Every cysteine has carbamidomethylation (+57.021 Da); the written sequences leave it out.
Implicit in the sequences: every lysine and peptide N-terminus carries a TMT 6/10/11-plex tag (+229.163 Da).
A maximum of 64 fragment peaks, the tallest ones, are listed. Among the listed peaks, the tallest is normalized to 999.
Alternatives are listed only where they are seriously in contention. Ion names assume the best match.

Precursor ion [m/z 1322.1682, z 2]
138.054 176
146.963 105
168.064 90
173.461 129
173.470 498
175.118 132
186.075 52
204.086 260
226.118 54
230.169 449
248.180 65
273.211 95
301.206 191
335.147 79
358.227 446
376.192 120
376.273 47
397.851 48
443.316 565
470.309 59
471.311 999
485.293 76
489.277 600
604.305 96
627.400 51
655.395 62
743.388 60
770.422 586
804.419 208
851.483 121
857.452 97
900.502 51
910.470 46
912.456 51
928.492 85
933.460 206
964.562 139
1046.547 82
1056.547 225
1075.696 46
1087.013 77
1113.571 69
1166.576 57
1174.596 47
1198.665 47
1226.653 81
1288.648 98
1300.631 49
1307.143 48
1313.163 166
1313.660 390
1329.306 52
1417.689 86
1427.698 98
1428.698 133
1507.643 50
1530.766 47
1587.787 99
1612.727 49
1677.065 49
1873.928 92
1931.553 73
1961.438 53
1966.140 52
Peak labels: 175.118 = y1; 376.192 = y3; 489.277 = y4; 604.305 = y5; 804.419 = y7; 933.460 = y8; 1046.547 = y9; 1174.596 = y10; 1288.648 = y11; 1417.689 = y12; 1530.766 = y13; 1587.787 = y14; 1873.928 = y17; 1087.013 = y20^2+; 301.206 = b1; 358.227 = b2; 471.311 = b3; 655.395 = b5; 770.422 = b6; 857.452 = b7; 928.492 = b8; 1056.547 = b9; 1113.571 = b10; 1226.653 = b11; 910.470 = b8-H2O; 273.211 = a1; 443.316 = a3; 627.400 = a5; 900.502 = a8; 1198.665 = a11; 1313.163 = precursor-H2O^2+; 1313.660 = precursor-NH3^2+; 230.169 = tag ion
Best candidate: AGLPSDSAQGLENQIESLDISNR (99%)
Mods: only the fixed ones; Chemical formula: C107[13C]4H184N31[15N]O42; Calculated monoisotopic mass: 2642.3350 Da; Error: -5.0 ppm; Share of listed intensity explained: 70%; Backbone bonds with an ion: 19 of 22; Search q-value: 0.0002; Organism: Chaetomium thermophilum

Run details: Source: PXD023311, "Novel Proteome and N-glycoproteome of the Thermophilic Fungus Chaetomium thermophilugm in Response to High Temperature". This sample is of Thermochaetoides thermophila origin. The protease here was trypsin. Which instrument and fragmentation? Q Exactive Plus and HCD.